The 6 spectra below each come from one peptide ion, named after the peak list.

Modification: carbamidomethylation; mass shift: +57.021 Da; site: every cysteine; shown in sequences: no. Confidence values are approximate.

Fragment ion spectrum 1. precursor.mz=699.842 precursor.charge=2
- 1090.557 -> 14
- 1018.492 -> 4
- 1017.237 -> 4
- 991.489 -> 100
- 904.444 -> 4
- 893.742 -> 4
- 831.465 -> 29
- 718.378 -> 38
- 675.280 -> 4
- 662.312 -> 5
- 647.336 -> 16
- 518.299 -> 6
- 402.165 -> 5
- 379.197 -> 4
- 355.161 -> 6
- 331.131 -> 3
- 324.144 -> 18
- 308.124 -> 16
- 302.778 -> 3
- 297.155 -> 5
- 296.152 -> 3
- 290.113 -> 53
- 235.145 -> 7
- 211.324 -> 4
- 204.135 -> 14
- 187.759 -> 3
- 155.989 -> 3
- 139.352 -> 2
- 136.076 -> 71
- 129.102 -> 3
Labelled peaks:
204.135 → y(2) +GK
518.299 → y(5) +NSI
647.336 → y(6) +E
718.378 → y(7) +A
831.465 → y(8) +L
991.489 → y(9) +C
1090.557 → y(10) +V
308.124 → b(3) +GSY
129.102 → y(1)-H2O
662.312 → y(12)-NH3²⁺
290.113 → b(3)-H2O
402.165 → int AENS
136.076 → imm. Y
Call: GSYVCLAENSIGK at M+1
Assignment confidence: high, 99%
Bond coverage: 7 of 12
Protein match: Hemolin (LOC113500009, A0A7E5W7H7)
Residues: 952-964

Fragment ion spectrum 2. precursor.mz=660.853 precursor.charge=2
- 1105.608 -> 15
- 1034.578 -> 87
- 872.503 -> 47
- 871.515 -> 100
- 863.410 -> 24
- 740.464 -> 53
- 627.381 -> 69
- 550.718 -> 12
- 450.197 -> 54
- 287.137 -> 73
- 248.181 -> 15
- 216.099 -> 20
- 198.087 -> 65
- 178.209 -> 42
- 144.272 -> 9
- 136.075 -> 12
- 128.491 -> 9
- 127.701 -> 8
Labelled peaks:
627.381 → y(5)
740.464 → y(6) +L
871.515 → y(7) +M
1034.578 → y(8) +Y
1105.608 → y(9) +A
216.099 → b(2) +[Carbamyl]-TA
287.137 → b(3) +A
450.197 → b(4) +Y
198.087 → b(2)-H2O
136.075 → imm. Y
Call: [Carbamyl]-TAAYMLPILER
Assignment confidence: fairly high, 90%
Bond coverage: 5 of 10

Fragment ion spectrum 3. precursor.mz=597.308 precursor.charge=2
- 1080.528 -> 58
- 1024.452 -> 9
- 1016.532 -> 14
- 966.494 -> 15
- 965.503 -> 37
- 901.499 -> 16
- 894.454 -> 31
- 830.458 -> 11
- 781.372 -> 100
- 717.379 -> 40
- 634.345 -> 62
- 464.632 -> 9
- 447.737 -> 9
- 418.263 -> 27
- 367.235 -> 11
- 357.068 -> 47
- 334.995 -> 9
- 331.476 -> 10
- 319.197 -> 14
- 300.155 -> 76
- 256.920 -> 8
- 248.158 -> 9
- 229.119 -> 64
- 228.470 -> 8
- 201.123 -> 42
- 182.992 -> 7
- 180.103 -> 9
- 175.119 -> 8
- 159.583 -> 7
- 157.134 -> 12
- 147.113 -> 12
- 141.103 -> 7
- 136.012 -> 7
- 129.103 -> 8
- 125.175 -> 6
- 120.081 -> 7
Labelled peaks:
147.113 → y(1) +K
248.158 → y(2) +T
319.197 → y(3) +A
418.263 → y(4) +V
634.345 → y(6) +SE
781.372 → y(7) +M[Oxidation]
894.454 → y(8) +L
447.737 → y(8)²⁺
965.503 → y(9) +A
1080.528 → y(10) +N[Deamidated]
229.119 → b(2) +LN[Deamidated]
300.155 → b(3) +A
129.103 → y(1)-H2O
717.379 → y(7)-CH4SO
830.458 → y(8)-CH4SO
901.499 → y(9)-CH4SO
201.123 → a(2)
Call: LN[Deamidated]ALM[Oxidation]SEVATK
Assignment confidence: high, 99%
Bond coverage: 9 of 10
Protein match: Saccharopine dehydrogenase-like oxidoreductase (LOC113496382, A0A7E5VSQ4)
Residues: 45-55

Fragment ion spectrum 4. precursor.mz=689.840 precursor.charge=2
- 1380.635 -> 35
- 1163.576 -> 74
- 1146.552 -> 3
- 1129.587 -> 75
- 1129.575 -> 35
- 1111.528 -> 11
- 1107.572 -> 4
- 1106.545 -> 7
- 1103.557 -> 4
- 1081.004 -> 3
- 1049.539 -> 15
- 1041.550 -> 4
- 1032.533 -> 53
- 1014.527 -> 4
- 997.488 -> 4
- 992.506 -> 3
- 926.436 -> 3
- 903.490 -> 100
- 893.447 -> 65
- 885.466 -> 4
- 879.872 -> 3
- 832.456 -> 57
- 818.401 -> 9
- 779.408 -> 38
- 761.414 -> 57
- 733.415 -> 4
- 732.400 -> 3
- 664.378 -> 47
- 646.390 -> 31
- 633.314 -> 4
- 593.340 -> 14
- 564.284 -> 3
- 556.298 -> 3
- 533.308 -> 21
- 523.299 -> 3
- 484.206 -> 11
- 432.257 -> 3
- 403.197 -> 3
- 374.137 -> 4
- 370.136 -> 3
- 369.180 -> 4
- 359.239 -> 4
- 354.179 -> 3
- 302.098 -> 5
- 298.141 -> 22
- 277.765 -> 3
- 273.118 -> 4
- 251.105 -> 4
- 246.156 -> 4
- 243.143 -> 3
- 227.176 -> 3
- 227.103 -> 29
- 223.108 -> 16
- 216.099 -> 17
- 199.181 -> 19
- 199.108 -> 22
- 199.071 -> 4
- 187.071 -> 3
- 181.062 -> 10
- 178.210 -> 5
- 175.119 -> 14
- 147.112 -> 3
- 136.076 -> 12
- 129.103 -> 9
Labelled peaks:
175.119 → y(1) +R
246.156 → y(2) +A
359.239 → y(3) +L
593.340 → y(5) +SF
664.378 → y(6) +A
779.408 → y(7) +N[Deamidated]
893.447 → y(8) +N
992.506 → y(9) +V
1049.539 → y(10) +G
1106.545 → y(11) +G
1163.576 → y(12) +G
216.099 → b(2) +SQ
273.118 → b(3) +G
1146.552 → y(12)-NH3
199.071 → b(2)-NH3
370.136 → b(5)-NH3
Call: SQGGGVNN[Deamidated]ASFLAR
Assignment confidence: high, 99%
Bond coverage: 11 of 13
Protein match: Mitochondrial-processing peptidase subunit beta (LOC113496365, A0A7E5VSV6)
Residues: 303-316

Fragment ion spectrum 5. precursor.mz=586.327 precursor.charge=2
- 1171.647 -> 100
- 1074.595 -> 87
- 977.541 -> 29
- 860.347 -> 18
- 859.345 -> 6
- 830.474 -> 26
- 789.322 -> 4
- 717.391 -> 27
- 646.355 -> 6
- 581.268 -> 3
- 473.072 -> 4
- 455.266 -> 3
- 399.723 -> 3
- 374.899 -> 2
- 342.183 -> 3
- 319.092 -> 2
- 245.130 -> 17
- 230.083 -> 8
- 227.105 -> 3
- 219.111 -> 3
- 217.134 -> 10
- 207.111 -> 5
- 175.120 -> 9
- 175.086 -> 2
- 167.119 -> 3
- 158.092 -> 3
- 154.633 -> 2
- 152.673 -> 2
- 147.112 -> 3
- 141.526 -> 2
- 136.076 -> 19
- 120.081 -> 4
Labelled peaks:
175.120 → y(1) +R
646.355 → y(5)
717.391 → y(6) +A
830.474 → y(7) +I
977.541 → y(8) +F
1074.595 → y(9) +P
342.183 → b(3) +PPF
455.266 → b(4) +I
158.092 → y(1)-NH3
167.119 → a(2)
1171.647 → parent
217.134 → int PF-CO
245.130 → int PF
120.081 → imm. F
Call: PPFIAQETLR
Assignment confidence: high, 99%
Bond coverage: 6 of 9
Specificity: one end was not made by the enzyme

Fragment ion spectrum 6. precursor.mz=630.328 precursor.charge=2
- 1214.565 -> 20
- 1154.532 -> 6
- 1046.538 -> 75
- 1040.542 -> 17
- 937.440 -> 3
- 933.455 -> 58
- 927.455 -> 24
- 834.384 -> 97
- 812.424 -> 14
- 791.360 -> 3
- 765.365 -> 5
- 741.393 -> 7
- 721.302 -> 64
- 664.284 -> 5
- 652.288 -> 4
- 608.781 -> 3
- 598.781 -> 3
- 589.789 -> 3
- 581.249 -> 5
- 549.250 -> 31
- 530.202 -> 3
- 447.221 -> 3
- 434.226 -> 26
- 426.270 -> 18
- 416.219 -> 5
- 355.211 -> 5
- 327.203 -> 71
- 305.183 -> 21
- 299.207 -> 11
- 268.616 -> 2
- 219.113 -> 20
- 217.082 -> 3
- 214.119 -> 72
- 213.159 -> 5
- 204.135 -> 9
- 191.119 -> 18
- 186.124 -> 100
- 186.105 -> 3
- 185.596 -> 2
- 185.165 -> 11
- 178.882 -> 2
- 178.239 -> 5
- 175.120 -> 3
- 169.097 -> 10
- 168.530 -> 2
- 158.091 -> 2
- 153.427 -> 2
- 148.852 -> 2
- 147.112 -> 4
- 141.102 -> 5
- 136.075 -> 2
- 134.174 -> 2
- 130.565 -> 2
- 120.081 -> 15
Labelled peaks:
147.112 → y(1) +K
204.135 → y(2) +G
305.183 → y(3) +T
434.226 → y(4) +E
549.250 → y(5) +N[Deamidated]
664.284 → y(6) +D
721.302 → y(7) +G
834.384 → y(8) +L
933.455 → y(9) +V
1046.538 → y(10) +L
214.119 → b(2) +NV
327.203 → b(3) +L
426.270 → b(4) +V
416.219 → y(4)-H2O
186.124 → a(2)
299.207 → a(3)
185.165 → int VL-CO
213.159 → int VL
Call: NVLVLGDN[Deamidated]ETGK
Assignment confidence: high, 99%
Bond coverage: 10 of 11

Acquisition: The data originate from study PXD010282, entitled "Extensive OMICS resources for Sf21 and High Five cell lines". Species in the dataset: Spodoptera frugiperda and Trichoplusia ni. The digesting enzyme was trypsin. Fragment m/z values are singly charged equivalents where a charge could be assigned, and as recorded otherwise.